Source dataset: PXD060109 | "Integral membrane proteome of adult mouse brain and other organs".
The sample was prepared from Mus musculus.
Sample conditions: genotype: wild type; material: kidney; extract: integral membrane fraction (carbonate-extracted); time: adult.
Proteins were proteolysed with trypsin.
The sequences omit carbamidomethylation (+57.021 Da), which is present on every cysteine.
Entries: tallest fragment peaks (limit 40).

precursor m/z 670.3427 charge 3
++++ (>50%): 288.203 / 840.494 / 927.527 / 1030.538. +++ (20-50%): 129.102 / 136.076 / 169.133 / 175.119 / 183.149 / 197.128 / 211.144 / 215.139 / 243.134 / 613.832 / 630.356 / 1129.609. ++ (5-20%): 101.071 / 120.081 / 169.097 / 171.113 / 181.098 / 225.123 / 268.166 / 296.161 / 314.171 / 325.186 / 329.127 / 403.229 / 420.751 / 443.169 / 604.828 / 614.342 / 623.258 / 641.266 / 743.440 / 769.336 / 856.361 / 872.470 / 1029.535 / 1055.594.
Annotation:
175.119  y1 +R
288.203  y2 +L
403.229  y3 +D
630.356  y5 +NI
743.440  y6 +I
840.494  y7 +P
420.751  y7^2
927.527  y8 +S
243.134  b2 +EL
314.171  b3 +A
225.123  b2-H2O
296.161  b3-H2O
215.139  a2
169.097  AP internal
183.149  PI-CO internal
211.144  PI internal
325.186  PIN internal
329.127  PAC internal
443.169  PACGG internal
101.071  imm Q
Hits:
1) ELAPACGGPTQSPINIDLR 99%
Theoretical neutral mass: 2008.0048 Da
Cleavages seen: 9 of 18
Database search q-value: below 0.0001